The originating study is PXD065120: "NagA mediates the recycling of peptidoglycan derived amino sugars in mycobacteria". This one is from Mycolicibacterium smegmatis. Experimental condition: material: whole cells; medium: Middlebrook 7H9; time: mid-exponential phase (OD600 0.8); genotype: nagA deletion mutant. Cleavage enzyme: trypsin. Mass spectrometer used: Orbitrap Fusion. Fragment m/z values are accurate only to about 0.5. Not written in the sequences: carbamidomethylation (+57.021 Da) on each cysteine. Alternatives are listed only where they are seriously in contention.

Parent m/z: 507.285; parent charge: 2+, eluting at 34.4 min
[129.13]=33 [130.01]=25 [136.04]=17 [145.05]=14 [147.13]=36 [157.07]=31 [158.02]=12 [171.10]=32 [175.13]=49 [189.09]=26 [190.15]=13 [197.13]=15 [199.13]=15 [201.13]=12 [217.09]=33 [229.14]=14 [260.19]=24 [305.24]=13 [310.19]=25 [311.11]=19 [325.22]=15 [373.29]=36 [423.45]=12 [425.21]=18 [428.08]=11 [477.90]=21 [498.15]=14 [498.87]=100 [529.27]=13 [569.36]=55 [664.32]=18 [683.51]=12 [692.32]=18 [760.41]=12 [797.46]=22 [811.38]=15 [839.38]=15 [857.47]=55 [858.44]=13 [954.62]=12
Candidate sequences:
1) TDNNPVLLK [firm]
Molecular formula: C44H76N12O15
Calculated mass: 1012.5553 Da
Bonds covered: 6 of 8
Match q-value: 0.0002
Protein: Protease 2 (MSMEG_5839, A0R4H9)
Order not shown by the fragments: T1-D2, P5-V6
What each peak is:
mz,ion
129.13,y1-18
147.13,y1
189.09,a2
199.13,b2-18
217.09,b2
260.19,y2
373.29,y3
428.08,b4-17
498.15,parent-18(2+)
569.36,y5
683.51,y6
797.46,y7